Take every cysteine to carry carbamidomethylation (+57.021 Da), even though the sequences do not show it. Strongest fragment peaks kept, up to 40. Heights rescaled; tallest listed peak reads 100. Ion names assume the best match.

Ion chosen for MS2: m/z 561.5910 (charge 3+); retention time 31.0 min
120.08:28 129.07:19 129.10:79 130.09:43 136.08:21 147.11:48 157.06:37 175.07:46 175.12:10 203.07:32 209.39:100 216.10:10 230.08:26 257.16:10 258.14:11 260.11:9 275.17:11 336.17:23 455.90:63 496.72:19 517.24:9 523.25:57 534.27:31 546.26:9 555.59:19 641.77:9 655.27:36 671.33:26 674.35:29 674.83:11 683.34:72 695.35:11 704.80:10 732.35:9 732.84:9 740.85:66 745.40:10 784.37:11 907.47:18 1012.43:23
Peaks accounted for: 147.11 y(1), 275.17 y(2), 534.27 y(4), 671.33 y(5), 336.17 y(5)^2, 683.34 y(10)^2, 455.90 y(10)^3, 740.85 y(11)^2, 784.37 y(12)^2, 523.25 y(12)^3, 203.07 b(2), 1012.43 b(8), 655.27 b(10)^2, 704.80 b(11)^2, 129.10 y(1)-H2O, 130.09 y(1)-NH3, 257.16 y(2)-H2O, 258.14 y(2)-NH3, 517.24 y(4)-NH3, 674.83 y(10)-NH3^2, 175.07 a(2), 555.59 precursor-H2O^3, 260.11 internal-CV, 120.08 imm F, 136.08 imm Y
Candidate peptides:
- N(+0.98)SN(+0.98)YRFVEHCVQK | high, 99%
Molecular formula: C72H107N21O24S
Calculated mass: 1681.7519 Da
Mass error: -0.4 ppm
Matched intensity: 71%
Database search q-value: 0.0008
Protein: Phycobilisome rod-core linker polypeptide CpcG (cpcG, P73093)
Protein's organism: Synechocystis sp.
Neutral mass: 1681.751 Da
Residues whose order the peaks leave open: Y4-E8

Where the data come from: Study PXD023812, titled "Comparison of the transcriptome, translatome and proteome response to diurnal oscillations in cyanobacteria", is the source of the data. The analysed material came from Synechocystis sp. PCC 6803 substr. GT-I. Conditions of this sample: strain: PCC 6803 substrain GT-I; material: cells; medium: BG-11; setting: turbidostat photobioreactor, artificial day-night light regime, 7% CO2. Enzyme: trypsin. Instrument: Q Exactive HF, HCD.